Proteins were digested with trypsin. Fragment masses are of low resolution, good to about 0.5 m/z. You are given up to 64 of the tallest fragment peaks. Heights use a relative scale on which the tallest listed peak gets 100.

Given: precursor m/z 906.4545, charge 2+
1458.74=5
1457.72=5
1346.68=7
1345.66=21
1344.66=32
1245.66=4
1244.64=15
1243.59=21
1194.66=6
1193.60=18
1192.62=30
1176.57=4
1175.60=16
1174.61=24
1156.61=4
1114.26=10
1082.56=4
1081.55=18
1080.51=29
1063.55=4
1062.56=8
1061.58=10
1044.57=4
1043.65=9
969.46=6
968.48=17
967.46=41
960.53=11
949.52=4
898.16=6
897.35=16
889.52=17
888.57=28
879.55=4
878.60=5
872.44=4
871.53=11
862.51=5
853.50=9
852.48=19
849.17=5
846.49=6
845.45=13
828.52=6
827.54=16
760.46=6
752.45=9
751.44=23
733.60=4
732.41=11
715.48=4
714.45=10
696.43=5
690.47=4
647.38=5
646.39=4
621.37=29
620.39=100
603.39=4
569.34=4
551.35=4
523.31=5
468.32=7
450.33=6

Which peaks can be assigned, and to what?
523.31 [y_4], 620.39 [y_5], 751.44 [y_6], 852.48 [y_7], 967.46 [y_8], 1080.51 [y_9], 1243.59 [y_10], 1344.66 [y_11], 1457.72 [y_12], 468.32 [b_5], 569.34 [b_6], 732.41 [b_7], 845.45 [b_8], 960.53 [b_9], 1061.58 [b_10], 1192.62 [b_11], 603.39 [y_5-NH3], 949.52 [y_8-H2O], 450.33 [b_5-H2O], 551.35 [b_6-H2O], 714.45 [b_7-H2O], 827.54 [b_8-H2O], 1043.65 [b_10-H2O], 1174.61 [b_11-H2O], 897.35 [precursor-H2O^2+], 621.37 [y_5 13C], 715.48 [b_7-H2O 13C], 733.60 [b_7 13C], 752.45 [y_6 13C], 846.49 [b_8 13C], 853.50 [y_7 13C], 968.48 [y_8 13C], 1081.55 [y_9 13C], 1175.60 [b_11-H2O 13C], 1193.60 [b_11 13C], 1244.64 [y_10 13C], 1345.66 [y_11 13C], 1458.74 [y_12 13C]

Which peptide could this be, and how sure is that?
#1 GPSLITYLDTMPSFNR (confidence 0.99)

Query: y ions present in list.
y4, y5, y6, y7, y8, y9, y10, y11 and y12.

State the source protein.
Eukaryotic peptide chain release factor GTP-binding subunit ERF3B (CGI_10011160, K1RCY7), residues 339 to 354; it is shared, with other genes numbering 3.